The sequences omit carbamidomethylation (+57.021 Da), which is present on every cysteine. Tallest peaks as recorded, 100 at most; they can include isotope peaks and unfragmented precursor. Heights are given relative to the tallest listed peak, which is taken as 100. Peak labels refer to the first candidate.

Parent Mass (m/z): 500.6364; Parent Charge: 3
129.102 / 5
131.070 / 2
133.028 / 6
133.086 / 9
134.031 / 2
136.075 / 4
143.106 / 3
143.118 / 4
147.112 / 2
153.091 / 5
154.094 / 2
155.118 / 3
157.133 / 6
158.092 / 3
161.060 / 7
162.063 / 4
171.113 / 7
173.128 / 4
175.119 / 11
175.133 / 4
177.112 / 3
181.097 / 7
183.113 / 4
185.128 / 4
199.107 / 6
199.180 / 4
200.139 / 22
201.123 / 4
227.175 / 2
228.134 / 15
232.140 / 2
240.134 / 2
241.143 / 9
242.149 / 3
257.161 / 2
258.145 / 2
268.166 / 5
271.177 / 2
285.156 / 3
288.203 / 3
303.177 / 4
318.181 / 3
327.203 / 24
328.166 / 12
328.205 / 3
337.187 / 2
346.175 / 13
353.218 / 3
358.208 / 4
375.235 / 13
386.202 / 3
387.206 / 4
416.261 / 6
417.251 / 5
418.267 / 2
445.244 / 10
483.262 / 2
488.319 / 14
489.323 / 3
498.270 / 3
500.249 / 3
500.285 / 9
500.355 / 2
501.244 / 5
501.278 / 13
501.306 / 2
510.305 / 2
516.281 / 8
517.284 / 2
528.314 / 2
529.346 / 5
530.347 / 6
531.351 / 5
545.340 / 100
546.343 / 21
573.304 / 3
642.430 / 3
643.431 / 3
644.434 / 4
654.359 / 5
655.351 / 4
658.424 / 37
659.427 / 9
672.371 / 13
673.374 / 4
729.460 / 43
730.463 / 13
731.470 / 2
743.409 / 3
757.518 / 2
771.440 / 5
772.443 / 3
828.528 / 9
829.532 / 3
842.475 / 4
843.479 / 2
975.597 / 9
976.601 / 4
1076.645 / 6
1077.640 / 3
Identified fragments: 175.119 (y1 +R), 288.203 (y2 +L), 375.235 (y3 +S), 488.319 (y4 +L), 545.340 (y5 +G), 658.424 (y6 +L), 729.460 (y7 +A), 828.528 (y8 +V), 975.597 (y9 +F), 1076.645 (y10 +T), 228.134 (b2 +NL), 327.203 (b3 +V), 672.371 (b6 +PTF), 771.440 (b7 +V), 842.475 (b8 +A), 158.092 (y1-NH3), 271.177 (y2-NH3), 358.208 (y3-NH3), 528.314 (y5-NH3), 654.359 (b6-H2O), 200.139 (a2), 143.118 (internal VA-CO), 157.133 (internal AL-CO), 171.113 (internal VA), 173.128 (internal LS-CO), 181.097 (internal PT-H2O), 183.113 (internal LS-H2O), 185.128 (internal AL), 199.107 (internal PT), 201.123 (internal LS), 240.134 (internal GLS-H2O), 242.149 (internal ALG), 258.145 (internal GLS), 318.181 (internal FVA), 328.166 (internal PTF-H2O), 346.175 (internal PTF), 445.244 (internal VPTF), 516.281 (internal PTFVA), 328.205 (b3 isotope), 489.323 (y4 isotope), 517.284 (internal PTFVA isotope), 546.343 (y5 isotope), 659.427 (y6 isotope), 673.374 (b6 isotope), 730.463 (y7 isotope), 731.470 (y7 2nd isotope), 772.443 (b7 isotope), 829.532 (y8 isotope), 843.479 (b8 isotope), 976.601 (y9 isotope), 1077.640 (y10 isotope)
First choice: NLVPTFVALGLSLR
Estimated confidence: near certain
Modifications: none
Calculated monoisotopic mass: 1498.8871 Da
Precursor mass error: +0.1 ppm
Protein match: Not1, isoform H (Not1, A0A0B4LEZ3)
Protein positions: 998-1011
Taxon: Drosophila melanogaster
Observed mass: 1498.887 Da

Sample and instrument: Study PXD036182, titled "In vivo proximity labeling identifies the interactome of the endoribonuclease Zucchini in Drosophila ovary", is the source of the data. Species: Drosophila melanogaster. Recorded for this sample: material: ovary; genotype: transgenic Zucchini-TurboID; treatment: bait: Zucchini-TurboID; extract: streptavidin-enriched biotinylated peptides. Enzymatic digestion was performed using trypsin. Mass spectrometer: Orbitrap Eclipse. Fragmentation method: HCD.